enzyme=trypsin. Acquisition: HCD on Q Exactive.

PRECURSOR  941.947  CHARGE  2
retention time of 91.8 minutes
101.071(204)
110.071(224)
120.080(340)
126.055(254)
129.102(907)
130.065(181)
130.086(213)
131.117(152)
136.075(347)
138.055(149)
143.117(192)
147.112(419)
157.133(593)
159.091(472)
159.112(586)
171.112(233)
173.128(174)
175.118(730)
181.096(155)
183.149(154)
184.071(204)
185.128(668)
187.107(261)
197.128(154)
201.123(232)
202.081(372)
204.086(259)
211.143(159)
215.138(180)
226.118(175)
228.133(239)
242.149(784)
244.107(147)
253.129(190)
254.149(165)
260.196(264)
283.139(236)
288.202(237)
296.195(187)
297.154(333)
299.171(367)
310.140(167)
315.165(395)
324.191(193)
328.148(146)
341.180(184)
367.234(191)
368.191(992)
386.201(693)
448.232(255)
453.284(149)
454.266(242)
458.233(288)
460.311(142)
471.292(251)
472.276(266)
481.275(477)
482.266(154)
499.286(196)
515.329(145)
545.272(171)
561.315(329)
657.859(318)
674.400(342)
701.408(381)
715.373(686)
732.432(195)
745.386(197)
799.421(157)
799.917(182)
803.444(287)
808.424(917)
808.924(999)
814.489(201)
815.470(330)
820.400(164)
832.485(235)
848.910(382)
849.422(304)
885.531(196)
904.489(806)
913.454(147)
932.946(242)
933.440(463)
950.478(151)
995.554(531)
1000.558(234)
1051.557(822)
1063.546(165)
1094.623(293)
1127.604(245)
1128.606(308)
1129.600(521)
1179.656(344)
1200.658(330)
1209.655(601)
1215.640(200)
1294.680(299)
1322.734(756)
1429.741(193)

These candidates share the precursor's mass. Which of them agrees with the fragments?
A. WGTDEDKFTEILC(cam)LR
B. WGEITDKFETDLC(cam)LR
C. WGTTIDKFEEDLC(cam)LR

Option A, WGTDEDKFTEILC(cam)LR. Matched b and y ion counts: 13 for A, 7 for B and 7 for C.

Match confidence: 99%
Explained peaks:
120.080 immonium F
159.091 immonium W
175.118 y1
244.107 b2
288.202 y2
448.232 y3
561.315 y4
674.400 y5
803.444 y6
820.400 y13(2+)
848.910 y14(2+)
904.489 y7
932.946 prec-H2O(2+)
933.440 prec-NH3(2+)
1051.557 y8
1179.656 y9
1294.680 y10